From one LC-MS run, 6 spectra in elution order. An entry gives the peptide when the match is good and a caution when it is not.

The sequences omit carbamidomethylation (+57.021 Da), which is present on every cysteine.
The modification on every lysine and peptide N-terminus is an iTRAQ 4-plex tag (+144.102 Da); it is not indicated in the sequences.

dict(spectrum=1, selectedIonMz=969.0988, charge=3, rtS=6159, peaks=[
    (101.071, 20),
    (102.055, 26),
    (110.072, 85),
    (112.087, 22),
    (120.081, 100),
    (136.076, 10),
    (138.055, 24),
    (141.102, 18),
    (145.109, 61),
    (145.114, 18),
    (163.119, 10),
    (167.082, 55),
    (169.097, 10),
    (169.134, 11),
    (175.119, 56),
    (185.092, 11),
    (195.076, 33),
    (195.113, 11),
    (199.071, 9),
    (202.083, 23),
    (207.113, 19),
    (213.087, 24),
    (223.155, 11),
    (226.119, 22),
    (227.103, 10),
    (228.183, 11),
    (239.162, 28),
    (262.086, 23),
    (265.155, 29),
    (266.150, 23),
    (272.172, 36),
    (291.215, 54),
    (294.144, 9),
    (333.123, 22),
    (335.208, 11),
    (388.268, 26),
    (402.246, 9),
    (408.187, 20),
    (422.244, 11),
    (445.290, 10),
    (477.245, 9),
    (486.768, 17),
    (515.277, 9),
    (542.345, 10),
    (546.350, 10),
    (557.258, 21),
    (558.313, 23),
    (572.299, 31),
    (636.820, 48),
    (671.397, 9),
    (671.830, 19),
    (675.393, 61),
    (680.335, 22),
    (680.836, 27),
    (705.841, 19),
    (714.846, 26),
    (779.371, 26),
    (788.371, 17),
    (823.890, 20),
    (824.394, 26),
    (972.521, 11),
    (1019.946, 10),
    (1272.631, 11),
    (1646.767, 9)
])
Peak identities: [(120.081, "immonium F"), (145.109, "tag ion"), (675.393, "b3"), (636.820, "b9++"), (572.299, "b8++"), (265.155, "y2"), (680.836, "b10++ iso1"), (779.371, "b12-H2O++"), (714.846, "b11-H2O++"), (102.055, "immonium E"), (824.394, "b13++ iso1"), (680.335, "b10++"), (333.123, "int. NAM[+15.9949]"), (823.890, "b13++"), (486.768, "b6++"), (788.371, "b12++"), (422.244, "b5++"), (1272.631, "b9"), (972.521, "b6"), (546.350, "b2"), (515.277, "b7++"), (1646.767, "b13")]
Assignment: EKEPAEGNESSEAPS[+79.9663]PVNAM[+15.9949]NSFV selected as M+1
Certainty: 55%
Competing matches: EKEPAEGNESSEAPS[+79.9663]PVN[+0.9840]AM[+15.9949]NSFV 15%; EKEPAEGNESSEAPS[+79.9663]PVNAM[+15.9949]N[+0.9840]SFV 15%; EKEPAEGNESSEAPSPVNAM[+15.9949]NS[+79.9663]FV selected as M+1 5%
Protein match: Neuronal cell adhesion molecule (Nrcam, Q810U4)

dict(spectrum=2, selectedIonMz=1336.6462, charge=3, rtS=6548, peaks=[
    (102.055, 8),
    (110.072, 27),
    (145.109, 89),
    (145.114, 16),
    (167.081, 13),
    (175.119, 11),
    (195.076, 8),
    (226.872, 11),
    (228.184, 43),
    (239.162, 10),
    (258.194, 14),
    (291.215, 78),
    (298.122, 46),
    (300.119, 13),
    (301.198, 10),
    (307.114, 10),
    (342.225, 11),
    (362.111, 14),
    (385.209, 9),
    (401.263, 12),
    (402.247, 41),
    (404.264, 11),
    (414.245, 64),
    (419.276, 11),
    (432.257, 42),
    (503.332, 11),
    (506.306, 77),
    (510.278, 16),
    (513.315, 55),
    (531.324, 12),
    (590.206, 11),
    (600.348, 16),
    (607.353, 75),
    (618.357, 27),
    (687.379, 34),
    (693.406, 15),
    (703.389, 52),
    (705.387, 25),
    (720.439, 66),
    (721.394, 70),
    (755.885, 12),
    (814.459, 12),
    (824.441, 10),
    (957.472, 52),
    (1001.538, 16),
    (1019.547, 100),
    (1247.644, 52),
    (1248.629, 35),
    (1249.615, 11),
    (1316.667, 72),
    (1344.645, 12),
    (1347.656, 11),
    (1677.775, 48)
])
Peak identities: [(1019.547, "y8"), (145.109, "tag ion"), (291.215, "y1"), (506.306, "y3"), (607.353, "y4"), (1316.667, "y11-H3PO4"), (720.439, "y5"), (414.245, "b3-H2O"), (513.315, "b4-H2O"), (1247.644, "y10"), (957.472, "b8"), (1677.775, "b15"), (432.257, "b3"), (402.247, "y2-NH3"), (687.379, "b6-H2O"), (110.072, "immonium H"), (618.357, "b5"), (705.387, "b6"), (600.348, "b5-H2O"), (510.278, "y8++"), (1001.538, "y8-H2O"), (258.194, "b1"), (362.111, "int. PPS[+79.9663]"), (300.119, "int. PSD"), (531.324, "b4"), (401.263, "y2-H2O"), (755.885, "y13-H3PO4++"), (590.206, "int. PPS[+79.9663]PM"), (1347.656, "b12"), (419.276, "y2"), (503.332, "a4"), (404.264, "a3"), (824.441, "b7-H2O")]
Assignment: LSSVSSHDSGFVSQDPTYSKPPS[+79.9663]PMPSDITSQK selected as M+2
Certainty: 85%
Competing matches: LSSVSSHDSGFVSQDPTYS[+79.9663]KPPSPMPSDITSQK selected as M+2 5%; LSSVSSHDSGFVSQDPT[+79.9663]YSKPPSPMPSDITSQK selected as M+2 5%
Modified residues: phosphorylation on S23; Share of listed intensity explained: 75%; Protein match: Protein MTSS 2 (Mtss2, Q6P9S0)

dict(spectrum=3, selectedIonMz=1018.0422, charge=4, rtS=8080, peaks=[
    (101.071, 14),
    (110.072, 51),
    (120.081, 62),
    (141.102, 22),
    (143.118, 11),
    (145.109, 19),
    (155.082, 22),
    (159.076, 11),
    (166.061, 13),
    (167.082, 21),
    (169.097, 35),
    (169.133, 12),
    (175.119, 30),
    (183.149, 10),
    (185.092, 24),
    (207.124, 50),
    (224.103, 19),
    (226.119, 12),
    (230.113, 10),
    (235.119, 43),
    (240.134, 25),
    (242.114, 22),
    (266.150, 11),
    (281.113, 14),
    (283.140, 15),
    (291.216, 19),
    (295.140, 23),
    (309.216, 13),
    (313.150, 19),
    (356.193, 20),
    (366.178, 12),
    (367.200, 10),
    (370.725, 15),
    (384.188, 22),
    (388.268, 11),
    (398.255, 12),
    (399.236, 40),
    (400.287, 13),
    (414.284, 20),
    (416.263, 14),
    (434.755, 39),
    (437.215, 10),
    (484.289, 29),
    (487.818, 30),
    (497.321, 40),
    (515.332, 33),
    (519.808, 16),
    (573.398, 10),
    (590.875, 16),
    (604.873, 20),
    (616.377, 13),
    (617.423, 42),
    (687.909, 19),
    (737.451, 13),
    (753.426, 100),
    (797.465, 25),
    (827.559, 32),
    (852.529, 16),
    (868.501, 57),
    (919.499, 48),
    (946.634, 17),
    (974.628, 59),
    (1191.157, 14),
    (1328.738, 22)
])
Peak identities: [(753.426, "y7"), (120.081, "immonium F"), (974.628, "b6"), (110.072, "immonium H"), (919.499, "y9-H3PO4"), (617.423, "b3"), (827.559, "b5"), (487.818, "b6++"), (175.119, "y1"), (1328.738, "y13-H3PO4"), (604.873, "b8++"), (414.284, "b5++"), (145.109, "tag ion"), (687.909, "b10-H3PO4++"), (946.634, "a6"), (101.071, "immonium Q"), (309.216, "b3++"), (737.451, "b11-H3PO4++")]
Assignment: KTVPLFPHPS[+79.9663]VPSLSPTESKPALQPS[+79.9663]PPTSPVR selected as M+1
Certainty: 75%

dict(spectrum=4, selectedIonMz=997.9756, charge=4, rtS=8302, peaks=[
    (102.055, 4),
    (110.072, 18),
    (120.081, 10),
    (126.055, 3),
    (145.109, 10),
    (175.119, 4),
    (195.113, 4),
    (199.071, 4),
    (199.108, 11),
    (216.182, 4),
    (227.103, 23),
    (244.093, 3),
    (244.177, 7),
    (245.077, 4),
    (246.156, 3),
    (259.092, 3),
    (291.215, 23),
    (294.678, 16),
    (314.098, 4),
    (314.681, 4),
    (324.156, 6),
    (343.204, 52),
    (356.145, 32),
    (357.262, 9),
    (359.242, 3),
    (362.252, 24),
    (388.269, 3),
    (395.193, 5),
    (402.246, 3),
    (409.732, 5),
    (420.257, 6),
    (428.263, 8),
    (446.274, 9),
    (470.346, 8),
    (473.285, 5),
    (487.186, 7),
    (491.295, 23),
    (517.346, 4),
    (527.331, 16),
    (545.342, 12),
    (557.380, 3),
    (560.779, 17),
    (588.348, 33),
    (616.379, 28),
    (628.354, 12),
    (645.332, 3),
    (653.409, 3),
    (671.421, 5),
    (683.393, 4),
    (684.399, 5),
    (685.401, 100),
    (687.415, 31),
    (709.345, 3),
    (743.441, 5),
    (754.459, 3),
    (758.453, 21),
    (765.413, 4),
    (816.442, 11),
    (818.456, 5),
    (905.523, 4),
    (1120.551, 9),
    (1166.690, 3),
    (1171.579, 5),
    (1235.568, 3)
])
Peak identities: [(356.145, "int. PEE"), (491.295, "y3"), (291.215, "y1"), (110.072, "immonium H"), (560.779, "y8++"), (628.354, "y4"), (145.109, "tag ion"), (120.081, "immonium F"), (1120.551, "y8"), (357.262, "b2"), (470.346, "b3"), (244.177, "b1"), (420.257, "y2"), (671.421, "b5"), (818.456, "b6"), (473.285, "y3-H2O"), (216.182, "a1"), (102.055, "immonium E"), (765.413, "y5"), (314.681, "y4++"), (709.345, "y11-H3PO4++"), (1235.568, "y9"), (653.409, "b5-H2O"), (754.459, "b6-CH4SO"), (557.380, "b4"), (402.246, "y2-H2O")]
Assignment: VILSNM[+15.9949]VSISSEPFGHLVDDGDIS[+79.9663]DPEEHHAEK selected as M+1
Certainty: 60%
Competing matches: VILSNM[+15.9949]VS[+79.9663]ISSEPFGHLVDDGDISDPEEHHAEK selected as M+1 15%; VILSNM[+15.9949]VSISS[+79.9663]EPFGHLVDDGDISDPEEHHAEK selected as M+1 5%; VILSNM[+15.9949]VSIS[+79.9663]SEPFGHLVDDGDISDPEEHHAEK selected as M+1 5%
Protein match: EARP and GARP complex-interacting protein 1 (Eipr1, Q8K0G5)

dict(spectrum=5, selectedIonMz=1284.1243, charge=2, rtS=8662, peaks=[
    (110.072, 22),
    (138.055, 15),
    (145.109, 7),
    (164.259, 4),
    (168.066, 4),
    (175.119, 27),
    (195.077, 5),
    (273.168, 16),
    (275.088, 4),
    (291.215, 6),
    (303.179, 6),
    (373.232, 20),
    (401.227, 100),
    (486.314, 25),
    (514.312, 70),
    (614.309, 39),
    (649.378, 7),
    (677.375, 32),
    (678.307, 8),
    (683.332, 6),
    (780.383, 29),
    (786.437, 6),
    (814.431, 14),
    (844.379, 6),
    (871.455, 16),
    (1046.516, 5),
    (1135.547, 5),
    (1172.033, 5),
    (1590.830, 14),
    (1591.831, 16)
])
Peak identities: [(401.227, "b3"), (514.312, "b4"), (614.309, "y5-CH4SO"), (677.375, "b5"), (175.119, "y1"), (486.314, "a4"), (110.072, "immonium H"), (373.232, "a3"), (871.455, "b7"), (273.168, "b1"), (814.431, "b6"), (678.307, "y5"), (649.378, "a5"), (145.109, "tag ion"), (303.179, "y2"), (844.379, "y7-H3PO4"), (786.437, "a6")]
Assignment: QGAIYHGLATLLNQPS[+79.9663]PM[+15.9949]MQR selected as M+1
Certainty: 95%
Modified residues: phosphorylation on S16 and oxidation on M18; Share of listed intensity explained: 78%; Protein match: Afadin (Afdn, Q9QZQ1)

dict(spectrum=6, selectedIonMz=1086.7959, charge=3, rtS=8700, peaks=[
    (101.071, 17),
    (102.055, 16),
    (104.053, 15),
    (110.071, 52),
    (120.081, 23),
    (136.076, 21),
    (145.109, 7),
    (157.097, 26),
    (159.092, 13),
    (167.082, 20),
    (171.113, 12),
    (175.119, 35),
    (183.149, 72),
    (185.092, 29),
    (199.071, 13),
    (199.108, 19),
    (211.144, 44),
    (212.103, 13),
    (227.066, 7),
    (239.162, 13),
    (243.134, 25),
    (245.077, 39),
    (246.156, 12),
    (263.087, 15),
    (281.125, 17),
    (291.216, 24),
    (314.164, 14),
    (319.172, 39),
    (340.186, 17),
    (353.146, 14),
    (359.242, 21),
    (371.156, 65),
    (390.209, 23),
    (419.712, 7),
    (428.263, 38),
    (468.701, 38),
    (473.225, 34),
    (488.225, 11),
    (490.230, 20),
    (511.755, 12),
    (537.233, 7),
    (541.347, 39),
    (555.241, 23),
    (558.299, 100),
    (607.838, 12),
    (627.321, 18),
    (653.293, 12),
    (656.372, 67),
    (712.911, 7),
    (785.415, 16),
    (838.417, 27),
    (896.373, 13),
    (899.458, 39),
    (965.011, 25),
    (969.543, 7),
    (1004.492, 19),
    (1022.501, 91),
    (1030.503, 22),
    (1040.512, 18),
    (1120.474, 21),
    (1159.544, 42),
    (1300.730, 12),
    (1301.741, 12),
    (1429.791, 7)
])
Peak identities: [(558.299, "y6"), (1022.501, "y11-H3PO4"), (656.372, "b5-H3PO4"), (371.156, "int. PTGD"), (319.172, "y3"), (541.347, "b4-H3PO4"), (245.077, "int. DE"), (899.458, "b7-H3PO4"), (468.701, "y9++"), (428.263, "b3-H3PO4"), (175.119, "y1"), (185.092, "int. PS"), (838.417, "y9-H3PO4"), (157.097, "int. PS-CO"), (390.209, "y4"), (120.081, "immonium F"), (555.241, "int. PSPTGD"), (136.076, "immonium Y"), (1120.474, "y11"), (359.242, "b2"), (167.082, "int. PS-H2O"), (199.108, "int. PT"), (627.321, "y7-H3PO4"), (785.415, "b6-H3PO4"), (102.055, "immonium E"), (104.053, "immonium M"), (314.164, "y7-H3PO4++"), (212.103, "int. PN"), (246.156, "b1"), (171.113, "int. PT-CO"), (511.755, "y11-H3PO4++"), (419.712, "y9-H3PO4++"), (145.109, "tag ion"), (227.066, "int. DE-H2O")]
Assignment: TIS[+79.9663]IDENM[+15.9949]EPSPTGDFYPSPNS[+79.9663]PAAGSR selected as M+1
Certainty: 85%
Competing matches: TIS[+79.9663]IDENMEP[+15.9949]SPTGDFYPSPNS[+79.9663]PAAGSR selected as M+1 5%; TIS[+79.9663]IDENMEPSP[+15.9949]TGDFYPSPNS[+79.9663]PAAGSR selected as M+1 5%
Modified residues: phosphorylation on S3, oxidation on M8 and phosphorylation on S22; Share of listed intensity explained: 62%

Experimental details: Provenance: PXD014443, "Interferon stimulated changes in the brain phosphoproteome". The sample was prepared from Mus musculus. Experimental condition: material: primary astrocytes; extract: singly phosphorylated peptides; fraction: 2. Protein digestion was performed with trypsin. Instrument used: Q Exactive.